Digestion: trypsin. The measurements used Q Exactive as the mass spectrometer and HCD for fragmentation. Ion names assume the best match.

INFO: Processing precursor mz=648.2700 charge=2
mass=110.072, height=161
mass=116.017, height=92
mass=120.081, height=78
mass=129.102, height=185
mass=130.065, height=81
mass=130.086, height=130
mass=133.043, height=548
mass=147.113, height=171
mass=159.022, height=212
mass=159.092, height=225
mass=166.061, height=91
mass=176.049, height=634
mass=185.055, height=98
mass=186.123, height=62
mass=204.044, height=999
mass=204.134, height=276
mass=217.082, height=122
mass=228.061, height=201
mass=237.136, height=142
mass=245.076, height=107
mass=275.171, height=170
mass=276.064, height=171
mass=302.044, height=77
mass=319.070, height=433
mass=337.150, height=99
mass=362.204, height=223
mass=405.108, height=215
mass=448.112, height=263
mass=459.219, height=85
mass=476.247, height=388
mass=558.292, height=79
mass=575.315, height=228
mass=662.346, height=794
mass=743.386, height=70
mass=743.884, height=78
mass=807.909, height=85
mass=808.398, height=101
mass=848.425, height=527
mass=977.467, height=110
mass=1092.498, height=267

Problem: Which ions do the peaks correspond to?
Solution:
129.10 → y1-H2O
130.09 → y1-NH3
133.04 → imm(C(cam))
147.11 → y1
159.09 → imm(W)
176.05 → a1
186.12 → y2-H2O
204.04 → b1
204.13 → y2
217.08 → internal DE-CO
245.08 → internal DE
275.17 → y3
319.07 → b2
362.20 → y4
448.11 → b3
459.22 → y5-NH3
476.25 → y5
558.29 → y6-NH3
575.32 → y6
662.35 → y7
848.43 → y8
977.47 → y9
1092.50 → y10

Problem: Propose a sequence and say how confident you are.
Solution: [Carbamyl]-C[Carbamidomethyl]DEWSVNSAGK
ID confidence: 0.90
Alternative assignments: none close

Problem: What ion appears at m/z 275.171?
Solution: At m/z 275.171 the ion is y3, which denotes the last 3 residues (AGK), charge 1+.

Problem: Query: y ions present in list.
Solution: y1, y2, y3, y4, y5, y6, y7, y8, y9 and y10.

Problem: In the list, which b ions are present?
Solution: b1, b2 and b3.

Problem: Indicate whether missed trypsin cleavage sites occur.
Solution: None.